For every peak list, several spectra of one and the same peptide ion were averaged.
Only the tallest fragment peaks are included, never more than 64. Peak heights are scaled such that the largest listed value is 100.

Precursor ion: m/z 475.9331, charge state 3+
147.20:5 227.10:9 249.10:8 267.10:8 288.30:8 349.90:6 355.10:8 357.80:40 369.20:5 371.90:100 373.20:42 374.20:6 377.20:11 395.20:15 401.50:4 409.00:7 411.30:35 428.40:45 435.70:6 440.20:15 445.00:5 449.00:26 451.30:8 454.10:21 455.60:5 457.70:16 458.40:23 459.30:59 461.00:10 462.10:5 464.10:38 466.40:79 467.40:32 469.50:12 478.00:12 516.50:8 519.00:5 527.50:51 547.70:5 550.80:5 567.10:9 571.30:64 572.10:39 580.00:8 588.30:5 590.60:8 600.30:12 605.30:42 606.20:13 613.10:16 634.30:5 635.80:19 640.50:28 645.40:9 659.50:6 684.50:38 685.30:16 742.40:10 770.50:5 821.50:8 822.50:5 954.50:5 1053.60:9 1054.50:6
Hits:
1. HEQPLHIVVPEK, probability 99%
Mods: none
Monoisotopic mass: 1424.7776 Da
Share of listed intensity explained: 49%
Bonds covered: 8 of 11
Residues the ladder does not order: H1-E2, P4-L5, P10-E11
Ion assignments: 371.90 b6^2, 571.30 y5, 527.50 b9^2, 428.40 b7^2, 605.30 b5, 373.20 y3, 684.50 y6, 411.30 y7^2, 640.50 b11^2, 395.20 b3, 606.20 b5 isotope, 478.00 b8^2, 377.20 b3-H2O, 742.40 b6, 1053.60 b9, 516.50 y9^2, 267.10 b2, 355.10 y3-H2O, 821.50 y7, 249.10 b2-H2O, 1054.50 b9 isotope, 374.20 y3 isotope, 588.30 b5-NH3, 822.50 y7 isotope, 147.20 y1, 954.50 b8

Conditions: Source species: Schizosaccharomyces pombe. Fragmentation = CID. Low-resolution MS/MS; allow 0.5 m/z on fragment masses.